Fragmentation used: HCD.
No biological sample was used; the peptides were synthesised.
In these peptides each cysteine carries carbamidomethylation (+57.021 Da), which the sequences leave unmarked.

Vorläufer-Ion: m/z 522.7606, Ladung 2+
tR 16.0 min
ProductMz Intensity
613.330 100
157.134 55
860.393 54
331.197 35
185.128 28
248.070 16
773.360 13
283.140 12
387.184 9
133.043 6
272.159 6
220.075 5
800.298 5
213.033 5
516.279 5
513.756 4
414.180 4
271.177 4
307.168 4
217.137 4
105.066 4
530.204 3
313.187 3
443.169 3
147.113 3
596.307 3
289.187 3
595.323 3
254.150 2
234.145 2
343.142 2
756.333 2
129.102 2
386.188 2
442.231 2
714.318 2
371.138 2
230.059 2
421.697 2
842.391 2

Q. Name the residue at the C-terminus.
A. K = lysine.

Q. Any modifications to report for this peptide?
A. No, there is none to report.

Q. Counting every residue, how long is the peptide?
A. Peptide length = 10 residues.

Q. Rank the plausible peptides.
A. ALSCPGQPSK
Confidence: 99%

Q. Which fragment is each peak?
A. 129.102: y1-H2O, 133.043: imm C(cam), 147.113: y1, 157.134: a2, 185.128: b2, 220.075: int(SC-CO), 230.059: int(SC-H2O), 234.145: y2, 248.070: int(SC), 254.150: b3-H2O, 272.159: b3, 283.140: int(PGQ), 307.168: y6(2+), 313.187: y3-H2O, 331.197: y3, 387.184: y7(2+), 414.180: b4-H2O, 421.697: y8-H2O(2+), 442.231: y4-NH3, 443.169: int(CPGQ), 513.756: prec-H2O(2+), 516.279: y5, 595.323: y6-H2O, 596.307: y6-NH3, 613.330: y6, 714.318: b7, 756.333: y7-NH3, 773.360: y7, 860.393: y8

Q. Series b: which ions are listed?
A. b2, b3 and b7.